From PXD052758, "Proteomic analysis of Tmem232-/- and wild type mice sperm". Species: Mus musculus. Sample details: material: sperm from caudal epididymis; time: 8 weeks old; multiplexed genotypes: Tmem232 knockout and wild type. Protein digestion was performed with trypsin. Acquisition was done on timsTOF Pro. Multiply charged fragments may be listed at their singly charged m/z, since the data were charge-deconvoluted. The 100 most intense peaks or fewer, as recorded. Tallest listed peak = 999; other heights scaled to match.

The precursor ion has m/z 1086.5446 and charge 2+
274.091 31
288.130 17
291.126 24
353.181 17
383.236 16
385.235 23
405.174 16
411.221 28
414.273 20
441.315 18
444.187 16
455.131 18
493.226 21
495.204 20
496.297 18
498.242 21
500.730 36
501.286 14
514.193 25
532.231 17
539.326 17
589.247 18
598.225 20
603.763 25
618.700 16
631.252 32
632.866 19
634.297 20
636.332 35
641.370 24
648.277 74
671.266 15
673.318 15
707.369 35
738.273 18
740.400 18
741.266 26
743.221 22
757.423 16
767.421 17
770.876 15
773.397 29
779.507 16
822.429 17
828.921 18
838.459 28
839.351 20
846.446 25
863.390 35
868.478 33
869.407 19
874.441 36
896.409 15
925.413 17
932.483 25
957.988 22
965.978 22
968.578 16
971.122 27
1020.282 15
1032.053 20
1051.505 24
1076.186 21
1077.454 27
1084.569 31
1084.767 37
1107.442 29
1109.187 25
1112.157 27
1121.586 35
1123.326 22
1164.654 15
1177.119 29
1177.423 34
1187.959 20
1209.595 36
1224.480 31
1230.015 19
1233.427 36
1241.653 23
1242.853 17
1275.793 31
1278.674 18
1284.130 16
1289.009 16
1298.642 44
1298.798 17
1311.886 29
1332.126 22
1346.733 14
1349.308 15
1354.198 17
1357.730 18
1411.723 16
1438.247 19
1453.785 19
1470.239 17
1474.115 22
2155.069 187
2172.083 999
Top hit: QEFGWIIPTLMGYPLAEGK with a sodium ion in place of a proton (+21.982 Da) (unlocalised)
Match probability: 35%
Neutral mass: 2171.075 Da
Ion assignments: y(6) 636.332; y(12) 1298.642; y(13) 1411.723; y(17)^2 957.988; b(3) 405.174; b(5) 648.277; b(7) 874.441; b(4)-18 444.187; b(5)-17 631.252; a(7) 846.446; parent 2172.083